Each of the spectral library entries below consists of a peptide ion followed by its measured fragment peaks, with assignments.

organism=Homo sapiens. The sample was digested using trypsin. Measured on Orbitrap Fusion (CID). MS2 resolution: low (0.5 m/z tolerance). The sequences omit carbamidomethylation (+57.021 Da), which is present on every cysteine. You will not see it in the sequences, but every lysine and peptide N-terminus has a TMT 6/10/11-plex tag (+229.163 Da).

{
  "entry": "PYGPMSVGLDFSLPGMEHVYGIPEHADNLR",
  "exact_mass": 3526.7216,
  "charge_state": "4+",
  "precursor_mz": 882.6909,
  "ions": {"376.2": 1, "385.1": 2, "422.7": 4, "431.8": 4, "472.0": 5, "472.8": 3, "476.1": 3, "476.7": 2, "481.3": 2, "490.2": [5, "b2"], "500.9": 2, "509.6": [9, "b8^2"], "510.4": 2, "547.3": [4, "b3"], "566.1": 4, "566.9": 2, "601.1": 2, "614.5": 3, "615.3": 2, "623.9": 4, "645.8": [19, "y17^3"], "683.5": 3, "688.4": 2, "697.4": 4, "706.3": 2, "712.5": 2, "714.8": 1, "722.9": 2, "731.9": 7, "741.0": 5, "755.9": 1, "761.4": 4, "773.1": 2, "775.3": [9, "b5"], "776.3": [2, "b5 13C"], "779.6": 2, "788.5": 3, "799.6": 1, "800.4": 1, "837.7": 3, "844.3": [4, "b6-18"], "845.3": [1, "b6-18 13C"], "850.9": 3, "853.9": 2, "856.5": 4, "857.3": 2, "861.3": 2, "862.4": [8, "b6"], "863.3": [3, "b6 13C"], "864.4": 2, "868.9": 1, "870.9": 2, "873.9": 3, "899.4": 2, "904.4": 1, "919.7": 4, "930.5": 1, "946.8": 1, "951.5": [5, "y8"], "952.4": [2, "y8 13C"], "956.2": 1, "961.4": [13, "b7"], "962.4": [4, "b7 13C"], "968.1": [100, "y17^2"], "969.0": 16, "970.3": 2, "973.5": 2, "984.4": 3, "985.3": 1, "996.2": 2, "1018.4": [8, "b8"], "1019.4": [3, "b8 13C"], "1024.7": [15, "y18^2"], "1043.1": 3, "1059.3": 1, "1068.2": [26, "y19^2"], "1069.1": 4, "1121.6": 1, "1131.6": [4, "b9"], "1132.6": 2, "1141.7": [12, "y20^2"], "1142.6": 4, "1176.1": 2, "1190.1": 1, "1199.2": [20, "y21^2"], "1200.1": 5, "1232.7": [3, "b21^2"], "1246.6": [9, "b10"], "1247.5": [4, "b10 13C"], "1255.9": 3, "1275.5": 1, "1284.3": [12, "y23^2"], "1285.2": 4, "1289.2": [6, "b22^2"], "1290.2": 2, "1420.6": 1, "1462.6": 2, "1463.6": 2, "1593.7": [4, "b13"], "1594.7": [2, "b13 13C"]}
}
Est. probability: 99%

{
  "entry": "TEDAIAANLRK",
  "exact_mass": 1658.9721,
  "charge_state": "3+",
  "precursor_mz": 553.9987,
  "ions": {"288.1": 2, "323.7": 1, "375.3": 2, "376.2": [37, "y1"], "377.3": [2, "y1 13C"], "380.2": 2, "401.1": 3, "415.9": 2, "433.2": 1, "434.0": 1, "443.2": 1, "446.3": 1, "447.3": 19, "448.2": 3, "451.2": [9, "b7^2 or y6^2"], "451.8": 5, "452.8": 2, "471.8": 2, "473.3": 4, "474.3": 3, "475.1": 3, "481.1": 2, "489.3": 2, "490.4": 1, "497.3": 1, "498.6": 2, "504.4": 2, "505.4": 1, "506.8": 3, "507.9": [32, "y7^2"], "518.2": 1, "520.5": 1, "521.2": 1, "531.7": 1, "532.7": 2, "536.3": 1, "537.8": 4, "538.6": 2, "540.8": 1, "541.5": 1, "542.4": 4, "543.2": [40, "y8^2"], "543.8": 16, "545.0": 11, "546.5": 6, "548.1": 8, "558.2": 2, "566.2": 1, "569.3": 2, "570.7": 2, "572.1": 1, "573.9": 19, "575.3": [19, "b3"], "576.2": [6, "b3 13C"], "578.5": 1, "579.8": 2, "580.9": 2, "586.2": 2, "589.2": 2, "589.9": 1, "598.4": 1, "599.1": 1, "601.0": [6, "y9^2"], "601.9": 1, "606.5": 1, "607.2": 10, "613.4": 2, "614.2": 3, "614.9": 1, "627.1": 1, "629.3": 3, "630.1": 2, "637.3": 1, "638.9": 1, "643.0": [100, "b10^2"], "646.3": [6, "b4"], "659.1": 2, "660.1": 1, "675.5": 1, "685.7": 1, "689.3": 1, "699.4": 1, "721.1": 1, "727.0": 4, "731.3": 3, "743.7": 1, "752.9": 4, "759.4": 1, "765.0": 4, "806.4": 2, "830.3": 2, "831.4": 2, "901.4": [7, "b7"], "902.4": [1, "b7 13C"], "949.4": 1, "1014.4": 3, "1067.3": 2, "1085.6": 1, "1111.1": 1, "1175.7": 1}
}
Est. probability: 99%

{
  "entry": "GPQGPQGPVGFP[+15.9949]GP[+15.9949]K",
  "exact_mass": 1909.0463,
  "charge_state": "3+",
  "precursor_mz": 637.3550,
  "ions": {"245.3": 2, "321.1": 3, "330.2": [34, "y4^2"], "374.2": 1, "376.1": 1, "392.2": 3, "403.7": [6, "y5^2"], "426.2": [4, "b7^2"], "430.3": 1, "432.4": 3, "473.0": 2, "474.8": [2, "b8^2"], "489.3": [6, "y2"], "501.9": 2, "510.4": 3, "512.3": [3, "b3"], "524.4": [19, "b9^2"], "530.2": [5, "y8^2"], "538.2": 1, "546.3": [2, "y3"], "552.8": [23, "b10^2"], "556.2": 1, "558.7": [3, "y9^2"], "568.4": 2, "574.6": 2, "582.2": 1, "594.2": 1, "602.3": 2, "605.4": 2, "610.6": 1, "612.3": 18, "613.2": 3, "615.0": 1, "616.1": 2, "617.9": 2, "619.0": 3, "619.8": 1, "621.0": 1, "621.8": 3, "625.0": 3, "626.4": [100, "b11^2"], "628.1": 4, "628.8": 2, "629.4": 2, "630.2": 2, "631.4": 7, "641.3": [4, "y4-18"], "655.3": 17, "656.3": 3, "658.4": 4, "659.4": [64, "y4"], "660.2": [14, "y4 13C"], "661.0": 2, "665.1": 3, "670.9": 2, "671.8": 1, "674.0": 2, "674.7": 2, "677.4": 2, "682.7": 3, "684.0": 1, "685.7": 1, "686.9": 6, "687.6": 1, "690.1": 1, "691.4": 3, "694.0": 3, "697.8": 1, "700.4": 3, "704.0": 1, "708.8": 2, "711.4": [4, "b13^2"], "730.9": 3, "740.5": 2, "741.9": 1, "759.6": 1, "761.1": 6, "762.8": 2, "767.5": 3, "773.7": 1, "776.7": 2, "792.8": 2, "794.4": [3, "b6"], "795.3": [2, "b6 13C"], "806.3": 5, "822.5": 1, "851.3": [4, "b7"], "852.5": 3, "863.4": [10, "y6"], "864.5": [2, "y6 13C"], "866.8": 2, "867.7": 1, "888.0": 2, "1047.5": [3, "b9"], "1059.5": [2, "y8"], "1104.6": [3, "b10"], "1105.4": [1, "b10 13C"], "1119.5": 1, "1251.6": [16, "b11"], "1252.6": [3, "b11 13C"]}
}
Est. probability: 90%

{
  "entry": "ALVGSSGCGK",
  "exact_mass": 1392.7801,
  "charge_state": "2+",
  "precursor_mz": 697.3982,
  "ions": {"230.1": 19, "273.1": [15, "a1"], "301.2": [35, "b1"], "376.3": 8, "386.1": [15, "a2"], "414.2": [79, "b2"], "433.2": [17, "y2"], "453.7": 8, "485.2": [12, "a3"], "487.3": 5, "513.3": [69, "b3"], "547.1": 7, "570.2": [13, "b4"], "571.1": 7, "588.2": 5, "593.3": [11, "y3"], "603.2": 6, "604.2": 9, "608.6": 5, "610.2": 14, "614.3": 5, "616.0": 6, "622.6": 16, "624.3": 7, "627.9": 5, "636.2": 6, "637.6": 10, "639.3": [5, "b5-18"], "640.2": 5, "648.3": 22, "650.2": [26, "y4"], "652.0": 6, "653.8": 25, "657.1": 33, "659.5": 9, "660.8": 9, "661.8": 9, "662.7": 8, "664.4": 8, "665.3": 31, "666.2": 11, "667.4": 9, "669.0": 17, "670.3": 9, "674.1": 5, "675.9": 30, "677.5": 14, "678.3": 5, "679.3": 41, "681.1": 5, "682.1": 24, "685.9": 22, "688.3": [63, "prec-18^2"], "691.6": 26, "703.5": 7, "716.2": 6, "719.4": 9, "726.3": [8, "b6-18"], "727.3": 8, "730.9": 10, "732.1": 18, "733.8": 5, "735.3": 5, "737.4": [22, "y5"], "744.4": [11, "b6"], "745.5": [6, "b6 13C"], "746.3": 8, "753.0": 8, "758.5": 11, "770.6": 5, "772.8": 6, "785.0": 6, "787.6": 6, "799.5": 7, "801.5": [6, "b7"], "802.8": 11, "806.3": [8, "y6-18"], "820.9": 8, "821.9": 17, "824.3": [26, "y6"], "863.3": [7, "y7-18"], "876.4": 8, "881.4": [100, "y7"], "882.3": [9, "y7 13C"], "883.4": 6, "887.8": 6, "961.6": 9, "980.4": [65, "y8"], "981.3": [5, "y8 13C"], "1018.3": [8, "b9"], "1036.4": 7, "1093.5": [46, "y9"], "1164.6": 9, "1165.5": 5, "1221.5": 8, "1235.8": 11, "1236.5": 28, "1237.6": 16, "1238.6": 35, "1239.5": 39}
}
Est. probability: 99%